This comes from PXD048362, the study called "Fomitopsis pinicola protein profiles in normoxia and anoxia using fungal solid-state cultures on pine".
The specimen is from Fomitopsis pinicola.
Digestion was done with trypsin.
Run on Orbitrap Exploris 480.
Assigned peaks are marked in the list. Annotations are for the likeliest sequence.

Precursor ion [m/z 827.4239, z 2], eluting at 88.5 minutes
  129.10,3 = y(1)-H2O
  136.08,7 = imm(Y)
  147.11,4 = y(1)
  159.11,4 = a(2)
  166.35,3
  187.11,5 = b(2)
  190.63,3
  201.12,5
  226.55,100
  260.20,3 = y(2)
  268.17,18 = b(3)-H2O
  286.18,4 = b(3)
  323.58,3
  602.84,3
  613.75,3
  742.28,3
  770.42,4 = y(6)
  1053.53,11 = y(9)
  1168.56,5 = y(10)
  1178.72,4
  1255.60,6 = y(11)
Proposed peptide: VSVLSDPADYAEFLK
Chance of being right: 0.99
Not ruled out: n/a
Formula: C76H116N16O25; Monoisotopic mass: 1652.8298 Da; Bond coverage: 8 of 14; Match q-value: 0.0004; Source protein: MGS-like domain-containing protein (FOMPIDRAFT_1060110, S8ECN6); Position in protein: 141-155; Neutral mass: 1652.833 Da; Stretches of unproven order: V1-S2, P7-D9, Y10-F13